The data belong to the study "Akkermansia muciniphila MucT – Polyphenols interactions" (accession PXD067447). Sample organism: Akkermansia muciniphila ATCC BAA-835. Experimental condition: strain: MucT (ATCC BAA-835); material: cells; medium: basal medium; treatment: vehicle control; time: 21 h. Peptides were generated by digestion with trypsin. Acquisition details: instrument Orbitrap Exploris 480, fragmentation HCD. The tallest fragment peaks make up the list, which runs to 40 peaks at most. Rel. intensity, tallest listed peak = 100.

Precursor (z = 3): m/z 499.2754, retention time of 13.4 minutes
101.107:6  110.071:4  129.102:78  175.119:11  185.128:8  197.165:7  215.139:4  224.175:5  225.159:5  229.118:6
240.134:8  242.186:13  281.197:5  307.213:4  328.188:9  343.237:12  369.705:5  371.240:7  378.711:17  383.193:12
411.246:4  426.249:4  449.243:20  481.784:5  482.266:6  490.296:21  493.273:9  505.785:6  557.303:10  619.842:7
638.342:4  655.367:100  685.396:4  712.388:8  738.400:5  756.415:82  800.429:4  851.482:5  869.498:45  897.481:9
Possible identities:
#1 EKVEIPDKGEPVR (firm, 99%)
Mods: none
Elemental formula: C65H110N18O22
Calculated mass: 1494.8042 Da
Matched intensity: 17%
Backbone bonds with an ion: 8 of 12
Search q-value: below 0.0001
Source protein: Endonuclease/exonuclease/phosphatase (Amuc_1518, B2ULF2)
Observed mass: 1494.804 Da
Order not fixed by the main ion series: E1-K2, V3-E4, G9-E10, P11-V12
Assigned peaks: 175.119 -> y1 +R, 371.240 -> y3 +PV, 557.303 -> y5 +GE, 685.396 -> y6 +K, 800.429 -> y7 +D, 897.481 -> y8 +P, 449.243 -> y8^2+, 505.785 -> y9^2+ +I, 619.842 -> y11^2+ +VE, 240.134 -> b2-H2O, 493.273 -> p-H2O^3+, 101.107 -> immonium K
Probably co-isolated: KLTPFHVR, 2+, precursor 499.30. Ions: 242.186 -> b2, 411.246 -> y3, 655.367 -> y5, 756.415 -> y6, 869.498 -> y7